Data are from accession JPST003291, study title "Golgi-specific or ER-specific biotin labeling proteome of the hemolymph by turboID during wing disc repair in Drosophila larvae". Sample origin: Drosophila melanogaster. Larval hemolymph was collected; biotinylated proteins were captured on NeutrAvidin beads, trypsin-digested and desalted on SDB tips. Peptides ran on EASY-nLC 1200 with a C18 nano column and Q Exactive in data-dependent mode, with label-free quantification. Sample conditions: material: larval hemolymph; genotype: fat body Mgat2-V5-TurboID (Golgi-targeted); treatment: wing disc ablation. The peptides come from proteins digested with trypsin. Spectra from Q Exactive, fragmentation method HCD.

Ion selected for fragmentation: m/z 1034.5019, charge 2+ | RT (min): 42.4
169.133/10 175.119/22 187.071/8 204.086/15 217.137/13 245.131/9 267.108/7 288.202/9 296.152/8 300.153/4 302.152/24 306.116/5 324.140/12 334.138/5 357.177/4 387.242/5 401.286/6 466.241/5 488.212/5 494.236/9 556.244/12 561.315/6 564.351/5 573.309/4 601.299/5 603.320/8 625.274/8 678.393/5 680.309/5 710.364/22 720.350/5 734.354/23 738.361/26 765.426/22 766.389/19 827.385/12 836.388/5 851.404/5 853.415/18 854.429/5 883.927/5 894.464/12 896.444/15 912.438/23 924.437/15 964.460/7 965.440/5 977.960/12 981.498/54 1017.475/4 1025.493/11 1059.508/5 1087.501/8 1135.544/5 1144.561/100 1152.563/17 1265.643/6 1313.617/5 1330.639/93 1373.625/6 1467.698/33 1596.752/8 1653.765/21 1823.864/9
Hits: {"LMGLGEHWYSESNYILR": "99%"}
Modified residues: none; Matched intensity: 75%; Bonds covered: 16 of 16; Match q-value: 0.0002; From protein: Larval serum protein 1 alpha chain (Lsp1alpha, P11995); Protein's organism: Drosophila melanogaster; Order not shown by the fragments: none
Fragment assignments: y1 (175.119); internal GE (187.071); a2 (217.137); b2 (245.131); internal EH (267.108); y2 (288.202); internal LGE (300.153); b3 (302.152); internal GLGE (357.177); y3 (401.286); y4 (564.351); a6 (573.309); b6 (601.299); y5 (678.393); a7 (710.364); b7-18 (720.350); y11^2 (734.354); b7 (738.361); y6 (765.426); y13^2 (827.385); y14^2 (883.927); y7 (894.464); a8 (896.444); y15^2 (912.438); b8 (924.437); y16^2 (977.960); y8 (981.498); precursor-18^2 (1025.493); a9 (1059.508); b9 (1087.501); y9 (1144.561); y10-17 (1313.617); y10 (1330.639); y11 (1467.698); y12 (1596.752); y13 (1653.765); y15 (1823.864)